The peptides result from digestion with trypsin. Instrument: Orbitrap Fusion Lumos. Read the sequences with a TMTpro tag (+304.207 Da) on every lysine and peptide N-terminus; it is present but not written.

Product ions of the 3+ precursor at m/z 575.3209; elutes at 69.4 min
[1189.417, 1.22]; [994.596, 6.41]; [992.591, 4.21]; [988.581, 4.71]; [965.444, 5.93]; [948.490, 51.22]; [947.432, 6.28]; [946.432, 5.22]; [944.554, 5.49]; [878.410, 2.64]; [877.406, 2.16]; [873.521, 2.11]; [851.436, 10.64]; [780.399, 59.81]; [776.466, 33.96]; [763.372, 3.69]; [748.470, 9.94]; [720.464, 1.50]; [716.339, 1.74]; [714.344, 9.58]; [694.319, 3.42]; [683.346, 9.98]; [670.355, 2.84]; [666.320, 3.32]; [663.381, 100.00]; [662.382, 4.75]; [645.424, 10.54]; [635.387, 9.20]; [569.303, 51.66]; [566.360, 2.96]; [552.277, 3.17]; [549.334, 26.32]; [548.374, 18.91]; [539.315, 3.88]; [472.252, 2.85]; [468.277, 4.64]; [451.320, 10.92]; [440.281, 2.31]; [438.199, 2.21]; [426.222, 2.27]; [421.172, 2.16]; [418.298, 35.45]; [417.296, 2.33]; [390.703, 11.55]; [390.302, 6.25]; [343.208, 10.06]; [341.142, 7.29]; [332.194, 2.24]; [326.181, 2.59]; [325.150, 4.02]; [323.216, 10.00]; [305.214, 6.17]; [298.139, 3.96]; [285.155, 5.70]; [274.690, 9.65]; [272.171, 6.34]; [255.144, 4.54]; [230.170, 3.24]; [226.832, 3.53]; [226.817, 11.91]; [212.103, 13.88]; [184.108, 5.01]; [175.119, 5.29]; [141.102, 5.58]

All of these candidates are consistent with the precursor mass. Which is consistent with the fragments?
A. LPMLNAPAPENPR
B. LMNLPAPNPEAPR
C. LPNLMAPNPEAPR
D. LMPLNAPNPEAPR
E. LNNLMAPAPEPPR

The answer is B, LMNLPAPNPEAPR. Matches among the b and y ions: 10 for A, 18 for B, 14 for C, 15 for D and 3 for E.

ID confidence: 0.99
Explained peaks: y1 175.119, int. PN-CO 184.108, int. PN 212.103, y2-NH3 255.144, y2 272.171, y5++ 285.155, int. PEA 298.139, cleaved tag 305.214, y3-NH3 326.181, y3 343.208, a1 390.302, y7++ 390.703, b1 418.298, y8++ 426.222, int. PNPE 438.199, y4 472.252, b2 549.334, y5-NH3 552.277, y5 569.303, a3 635.387, b3 663.381, y6-NH3 666.320, y6 683.346, a4 748.470, y7-NH3 763.372, b4 776.466, y7 780.399, y8 851.436, b5 873.521, b6 944.554, y9 948.490